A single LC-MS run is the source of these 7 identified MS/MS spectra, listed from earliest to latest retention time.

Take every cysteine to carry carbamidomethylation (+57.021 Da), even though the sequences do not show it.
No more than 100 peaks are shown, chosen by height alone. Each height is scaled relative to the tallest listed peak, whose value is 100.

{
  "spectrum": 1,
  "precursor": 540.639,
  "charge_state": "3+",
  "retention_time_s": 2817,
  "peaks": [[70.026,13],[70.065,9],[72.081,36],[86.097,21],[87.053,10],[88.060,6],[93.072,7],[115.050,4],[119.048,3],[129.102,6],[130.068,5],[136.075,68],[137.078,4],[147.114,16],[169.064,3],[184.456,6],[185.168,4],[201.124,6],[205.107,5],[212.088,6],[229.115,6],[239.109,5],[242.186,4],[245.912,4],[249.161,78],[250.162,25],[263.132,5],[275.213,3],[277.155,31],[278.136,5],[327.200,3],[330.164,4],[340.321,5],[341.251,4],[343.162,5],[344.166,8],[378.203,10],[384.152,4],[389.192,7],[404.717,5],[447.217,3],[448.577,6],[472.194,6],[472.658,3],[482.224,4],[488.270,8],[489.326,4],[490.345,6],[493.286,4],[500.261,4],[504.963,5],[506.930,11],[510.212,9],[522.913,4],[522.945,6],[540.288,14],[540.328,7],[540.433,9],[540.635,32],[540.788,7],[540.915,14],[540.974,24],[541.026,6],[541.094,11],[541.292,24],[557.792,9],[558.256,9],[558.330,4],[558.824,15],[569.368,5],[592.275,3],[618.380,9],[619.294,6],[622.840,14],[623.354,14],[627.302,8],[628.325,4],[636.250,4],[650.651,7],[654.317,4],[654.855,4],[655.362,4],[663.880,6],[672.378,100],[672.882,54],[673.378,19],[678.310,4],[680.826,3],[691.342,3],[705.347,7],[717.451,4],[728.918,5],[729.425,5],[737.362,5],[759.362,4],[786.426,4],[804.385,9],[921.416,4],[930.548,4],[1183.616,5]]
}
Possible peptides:
1) YIVENANVVETIKK (99%)
Fragment matches: y1 (147.114), y5 (618.380), y6 (717.451), y8 (930.548), y10²⁺ (558.330), y11²⁺ (622.840), y12²⁺ (672.378), y13²⁺ (728.918), b2 (277.155), b5 (619.294), b7 (804.385), y1-H2O (129.102), y12-NH3²⁺ (663.880), a2 (249.161), parent³⁺ (540.635), internal-IK (242.186), internal-VET (330.164), internal-VEN (343.162), imm(V) (72.081), imm(L/I) (86.097), imm(Y) (136.075), imm(Y)+i (137.078), a2+i (250.162), parent³⁺+i (540.974), y12²⁺+i (672.882), y13²⁺+i (729.425)

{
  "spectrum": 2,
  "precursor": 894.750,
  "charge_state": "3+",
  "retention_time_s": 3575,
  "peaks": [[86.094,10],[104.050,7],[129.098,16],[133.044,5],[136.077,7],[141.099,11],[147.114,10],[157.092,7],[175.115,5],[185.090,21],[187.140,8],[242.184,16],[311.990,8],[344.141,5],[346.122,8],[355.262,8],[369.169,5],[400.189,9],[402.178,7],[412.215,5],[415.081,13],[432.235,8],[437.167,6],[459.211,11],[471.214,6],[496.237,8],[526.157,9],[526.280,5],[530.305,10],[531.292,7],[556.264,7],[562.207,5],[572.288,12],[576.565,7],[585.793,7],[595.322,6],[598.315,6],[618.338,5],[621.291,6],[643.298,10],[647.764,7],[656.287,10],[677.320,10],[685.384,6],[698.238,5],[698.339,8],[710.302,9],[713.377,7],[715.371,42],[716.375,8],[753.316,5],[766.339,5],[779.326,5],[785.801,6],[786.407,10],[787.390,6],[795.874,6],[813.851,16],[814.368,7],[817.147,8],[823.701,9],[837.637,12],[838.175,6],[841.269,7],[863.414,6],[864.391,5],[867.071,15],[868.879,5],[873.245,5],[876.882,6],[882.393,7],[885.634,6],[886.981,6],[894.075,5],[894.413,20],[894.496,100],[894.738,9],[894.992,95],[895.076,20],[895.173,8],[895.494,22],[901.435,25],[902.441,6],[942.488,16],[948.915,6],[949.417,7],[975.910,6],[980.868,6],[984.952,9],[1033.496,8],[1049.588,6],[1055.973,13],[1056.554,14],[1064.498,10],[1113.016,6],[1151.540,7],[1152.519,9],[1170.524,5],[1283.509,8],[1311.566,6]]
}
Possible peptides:
1) LTEDILKENPSMCSYDAPSINER (99%)
Fragment matches: y4 (531.292), y6 (715.371), y7 (786.407), y8 (901.435), y9 (1064.498), y10 (1151.540), y11 (1311.566), y11²⁺ (656.287), y14²⁺ (813.851), y18²⁺ (1055.973), b4 (459.211), b5 (572.288), b6 (685.384), b9 (1056.554), b16²⁺ (948.915), y3-H2O (400.189), y6-NH3 (698.339), y11-NH3²⁺ (647.764), b15-H2O²⁺ (882.393), b17-NH3²⁺ (975.910), internal-TED (346.122), internal-SYDA (437.167), internal-CSYD (526.157), imm(L/I) (86.094), imm(C(cam)) (133.044), imm(Y) (136.077), y6+i (716.375), y8+i (902.441), b16²⁺+i (949.417)

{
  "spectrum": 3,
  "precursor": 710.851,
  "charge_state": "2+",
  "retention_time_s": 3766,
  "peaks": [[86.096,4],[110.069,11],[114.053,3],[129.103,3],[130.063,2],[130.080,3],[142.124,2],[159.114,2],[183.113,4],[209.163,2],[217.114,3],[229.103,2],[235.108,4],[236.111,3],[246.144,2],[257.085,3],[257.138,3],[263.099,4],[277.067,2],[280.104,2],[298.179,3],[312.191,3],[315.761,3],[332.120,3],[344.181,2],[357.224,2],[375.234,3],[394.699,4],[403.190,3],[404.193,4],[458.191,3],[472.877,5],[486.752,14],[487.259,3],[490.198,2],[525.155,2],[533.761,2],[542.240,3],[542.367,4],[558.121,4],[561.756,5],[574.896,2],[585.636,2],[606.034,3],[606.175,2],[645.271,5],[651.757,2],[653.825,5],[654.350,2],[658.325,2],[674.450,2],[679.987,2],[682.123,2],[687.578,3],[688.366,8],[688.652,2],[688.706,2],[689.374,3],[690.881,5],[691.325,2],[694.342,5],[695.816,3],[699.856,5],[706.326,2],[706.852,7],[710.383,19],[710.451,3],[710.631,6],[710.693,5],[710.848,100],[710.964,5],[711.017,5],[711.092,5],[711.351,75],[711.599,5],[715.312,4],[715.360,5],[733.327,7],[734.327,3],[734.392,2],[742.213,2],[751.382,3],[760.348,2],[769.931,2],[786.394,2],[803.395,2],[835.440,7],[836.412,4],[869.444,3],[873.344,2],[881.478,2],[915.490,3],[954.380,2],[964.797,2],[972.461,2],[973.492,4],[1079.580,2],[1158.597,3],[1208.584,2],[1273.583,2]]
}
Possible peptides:
1) DFSVHFPSELSR (98%)
Fragment matches: y3 (375.234), y6 (688.366), y7 (835.440), y8²⁺ (486.752), y10 (1158.597), b2 (263.099), b6 (733.327), y3-H2O (357.224), b3-H2O (332.120), b6-H2O (715.312), a2 (235.108), parent²⁺ (710.848), imm(L/I) (86.096), imm(H) (110.069), y6+i (689.374), b6+i (734.327)

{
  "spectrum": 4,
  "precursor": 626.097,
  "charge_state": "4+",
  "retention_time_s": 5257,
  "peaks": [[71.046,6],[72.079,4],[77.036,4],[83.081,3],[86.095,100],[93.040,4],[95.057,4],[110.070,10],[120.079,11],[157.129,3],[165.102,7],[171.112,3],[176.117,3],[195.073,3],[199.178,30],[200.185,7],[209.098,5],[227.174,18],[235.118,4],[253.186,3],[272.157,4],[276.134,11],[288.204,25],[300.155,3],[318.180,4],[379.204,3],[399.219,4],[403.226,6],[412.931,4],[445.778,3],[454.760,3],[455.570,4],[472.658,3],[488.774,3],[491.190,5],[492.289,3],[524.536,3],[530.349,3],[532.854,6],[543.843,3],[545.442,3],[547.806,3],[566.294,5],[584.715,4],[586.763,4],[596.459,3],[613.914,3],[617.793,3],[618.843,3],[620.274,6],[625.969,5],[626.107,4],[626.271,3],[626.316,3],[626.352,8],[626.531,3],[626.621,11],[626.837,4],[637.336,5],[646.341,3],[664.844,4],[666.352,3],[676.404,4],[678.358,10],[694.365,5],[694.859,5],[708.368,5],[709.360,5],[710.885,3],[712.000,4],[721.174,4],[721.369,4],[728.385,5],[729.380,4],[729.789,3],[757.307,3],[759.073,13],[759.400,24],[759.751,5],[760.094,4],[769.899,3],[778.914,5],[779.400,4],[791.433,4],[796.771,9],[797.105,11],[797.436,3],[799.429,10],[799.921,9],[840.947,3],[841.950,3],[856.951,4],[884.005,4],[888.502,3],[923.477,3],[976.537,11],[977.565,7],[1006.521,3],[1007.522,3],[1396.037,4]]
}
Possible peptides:
1) LLAAVHAIDPLPHFNALAAYDLR (99%)
Fragment matches: y2 (288.204), y3 (403.226), y4 (566.294), y5 (637.336), y6 (708.368), y9 (1006.521), y12²⁺ (694.365), y14²⁺ (799.429), y15²⁺ (856.951), y21³⁺ (759.073), y22³⁺ (796.771), b2 (227.174), b7 (676.404), b10-H2O²⁺ (492.289), b17-H2O²⁺ (888.502), a2 (199.178), internal-AV (171.112), internal-PH (235.118), internal-AID (300.155), imm(V) (72.079), imm(L/I) (86.095), imm(H) (110.070), imm(F) (120.079), y21³⁺+i (759.400), y22³⁺+i (797.105), y22³⁺+2i (797.436), y9+i (1007.522)

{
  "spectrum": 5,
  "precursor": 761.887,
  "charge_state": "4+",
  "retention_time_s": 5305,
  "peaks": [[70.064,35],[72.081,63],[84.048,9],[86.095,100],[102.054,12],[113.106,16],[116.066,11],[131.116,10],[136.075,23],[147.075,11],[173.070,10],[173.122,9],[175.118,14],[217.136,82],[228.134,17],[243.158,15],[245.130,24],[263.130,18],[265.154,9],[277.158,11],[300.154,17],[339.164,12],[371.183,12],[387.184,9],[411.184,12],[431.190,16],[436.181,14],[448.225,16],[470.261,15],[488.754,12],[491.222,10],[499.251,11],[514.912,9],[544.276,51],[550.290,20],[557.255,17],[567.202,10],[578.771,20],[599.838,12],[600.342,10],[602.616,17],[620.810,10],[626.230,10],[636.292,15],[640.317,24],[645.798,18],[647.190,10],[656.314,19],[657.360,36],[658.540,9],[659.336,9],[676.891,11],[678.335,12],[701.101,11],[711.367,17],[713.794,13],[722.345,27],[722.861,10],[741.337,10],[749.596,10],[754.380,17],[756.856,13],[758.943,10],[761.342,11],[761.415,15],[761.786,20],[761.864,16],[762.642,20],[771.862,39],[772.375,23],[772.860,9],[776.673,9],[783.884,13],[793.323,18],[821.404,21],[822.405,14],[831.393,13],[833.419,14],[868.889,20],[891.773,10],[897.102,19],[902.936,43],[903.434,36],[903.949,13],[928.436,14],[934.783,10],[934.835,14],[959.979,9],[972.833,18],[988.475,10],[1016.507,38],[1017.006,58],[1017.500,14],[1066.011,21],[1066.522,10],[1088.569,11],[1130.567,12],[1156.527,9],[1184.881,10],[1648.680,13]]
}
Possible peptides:
1) MILDAIEQVGGIYVVTADHGNAEDMVKR (90%)
Fragment matches: y1 (175.118), y10 (1156.527), y10²⁺ (578.771), y11²⁺ (636.292), y13²⁺ (722.345), y14²⁺ (771.862), y14³⁺ (514.912), y15²⁺ (821.404), y16²⁺ (902.936), y19²⁺ (1016.507), y20²⁺ (1066.011), b2 (245.130), b5 (544.276), b6 (657.360), y7-NH3 (831.393), a2 (217.136), internal-GGI (228.134), internal-LDA (300.154), internal-VTAD (387.184), internal-IEQV (470.261), imm(V) (72.081), imm(L/I) (86.095), imm(E) (102.054), imm(Y) (136.075), y16²⁺+i (903.434), y19²⁺+i (1017.006), y19²⁺+2i (1017.500), y20²⁺+i (1066.522)

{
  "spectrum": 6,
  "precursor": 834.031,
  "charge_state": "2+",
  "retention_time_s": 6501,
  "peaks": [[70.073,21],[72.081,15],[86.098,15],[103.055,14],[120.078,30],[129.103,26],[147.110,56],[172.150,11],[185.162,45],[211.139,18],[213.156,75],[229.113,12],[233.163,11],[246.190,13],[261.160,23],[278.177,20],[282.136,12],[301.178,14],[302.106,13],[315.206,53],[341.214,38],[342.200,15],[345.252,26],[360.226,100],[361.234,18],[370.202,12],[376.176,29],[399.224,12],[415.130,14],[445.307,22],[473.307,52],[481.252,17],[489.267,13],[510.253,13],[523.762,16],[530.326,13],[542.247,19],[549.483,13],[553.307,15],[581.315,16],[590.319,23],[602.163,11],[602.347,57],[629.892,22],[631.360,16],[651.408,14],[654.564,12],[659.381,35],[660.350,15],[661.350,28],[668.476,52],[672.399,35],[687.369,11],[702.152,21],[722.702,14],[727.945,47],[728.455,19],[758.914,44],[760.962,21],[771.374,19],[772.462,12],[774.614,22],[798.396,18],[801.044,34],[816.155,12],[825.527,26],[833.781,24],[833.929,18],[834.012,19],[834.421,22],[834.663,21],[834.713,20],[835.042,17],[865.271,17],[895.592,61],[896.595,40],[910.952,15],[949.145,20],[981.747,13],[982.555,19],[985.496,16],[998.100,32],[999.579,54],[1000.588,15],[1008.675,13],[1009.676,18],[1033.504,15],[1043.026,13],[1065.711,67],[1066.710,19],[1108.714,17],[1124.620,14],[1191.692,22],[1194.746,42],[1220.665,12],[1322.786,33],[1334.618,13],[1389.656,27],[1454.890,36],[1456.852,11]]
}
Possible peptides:
1) VIFIEGINIPLIVVK (99%)
Fragment matches: y1 (147.110), y3 (345.252), y6 (668.476), y8 (895.592), y9 (1008.675), y10 (1065.711), y11 (1194.746), y13 (1454.890), y13²⁺ (727.945), b2 (213.156), b3 (360.226), b4 (473.307), b5 (602.347), b6 (659.381), b7 (772.462), b9 (999.579), b12 (1322.786), y1-H2O (129.103), b9-NH3 (982.555), b11-H2O (1191.692), a2 (185.162), parent-NH3²⁺ (825.527), internal-IF-CO (233.163), internal-IF (261.160), internal-INI (341.214), imm(V) (72.081), imm(L/I) (86.098), imm(F) (120.078), b3+i (361.234), y8+i (896.595), b9+i (1000.588), y10+i (1066.710)

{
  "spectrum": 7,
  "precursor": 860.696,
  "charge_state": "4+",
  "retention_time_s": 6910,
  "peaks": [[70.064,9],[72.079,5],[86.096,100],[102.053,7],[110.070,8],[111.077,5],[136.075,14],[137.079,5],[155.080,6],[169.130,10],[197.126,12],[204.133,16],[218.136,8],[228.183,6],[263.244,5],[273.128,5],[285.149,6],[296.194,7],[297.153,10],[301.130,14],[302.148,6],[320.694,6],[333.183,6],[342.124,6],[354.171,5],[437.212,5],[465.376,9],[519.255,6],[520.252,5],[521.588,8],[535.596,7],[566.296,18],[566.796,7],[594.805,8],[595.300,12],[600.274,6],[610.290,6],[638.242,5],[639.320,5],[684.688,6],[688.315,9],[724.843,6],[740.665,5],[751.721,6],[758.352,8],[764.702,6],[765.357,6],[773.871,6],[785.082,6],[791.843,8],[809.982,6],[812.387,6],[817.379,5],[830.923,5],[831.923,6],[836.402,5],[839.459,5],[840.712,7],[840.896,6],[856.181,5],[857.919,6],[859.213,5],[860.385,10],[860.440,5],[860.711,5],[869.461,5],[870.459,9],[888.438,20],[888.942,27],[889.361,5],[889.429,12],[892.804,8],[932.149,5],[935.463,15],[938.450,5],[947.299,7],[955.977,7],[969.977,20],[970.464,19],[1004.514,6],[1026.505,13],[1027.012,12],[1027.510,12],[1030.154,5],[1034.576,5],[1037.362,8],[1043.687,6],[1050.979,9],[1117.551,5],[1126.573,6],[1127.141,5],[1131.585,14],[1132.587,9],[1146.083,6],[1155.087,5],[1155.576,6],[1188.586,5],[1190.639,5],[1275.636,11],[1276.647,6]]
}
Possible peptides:
1) HYADLSAKPFFNGLVDYIISGPVVAM[Oxidation]VWEGK (99%)
Fragment matches: y2 (204.133), y3 (333.183), y4 (519.255), y6 (765.357), y7 (836.402), y8 (935.463), y10 (1131.585), y10²⁺ (566.296), y11 (1188.586), y11²⁺ (594.805), y12 (1275.636), b2 (301.130), b5 (600.274), b7 (758.352), b11²⁺ (639.320), b13²⁺ (724.843), b15²⁺ (830.923), b16²⁺ (888.438), b17²⁺ (969.977), b18²⁺ (1026.505), b18³⁺ (684.688), b20²⁺ (1126.573), b21²⁺ (1155.087), b20-H2O²⁺ (1117.551), b21-H2O²⁺ (1146.083), parent-H2O⁴⁺ (856.181), internal-GP (155.080), internal-PV (197.126), internal-PVV (296.194), imm(P) (70.064), imm(V) (72.079), imm(L/I) (86.096), imm(H) (110.070), imm(Y) (136.075), y10²⁺+i (566.796), b16²⁺+i (888.942), b18²⁺+i (1027.012), b18²⁺+2i (1027.510), y10+i (1132.587), y12+i (1276.647)

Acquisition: Sample from Morus alba. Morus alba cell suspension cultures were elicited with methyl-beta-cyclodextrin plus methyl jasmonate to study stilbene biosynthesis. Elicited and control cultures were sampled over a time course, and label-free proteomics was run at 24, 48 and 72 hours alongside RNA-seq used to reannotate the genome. Lyophilized cells washed, phenol protein extraction, methanol/ammonium acetate precipitation, trypsin digestion, C18 cleanup; Agilent 1290 UHPLC with AdvanceBio Peptide mapping column, 3-40% ACN gradient, 6550 iFunnel Q-TOF, Auto MS/MS top 20, label-free. Recorded for this sample: material: suspension culture cells; extract: total protein, phenol extraction, tryptic digest; time: 72 h. Enzymatic digestion was performed using trypsin. Spectra were acquired by CID fragmentation; the instrument was 6550 iFunnel Q-TOF LC/MS.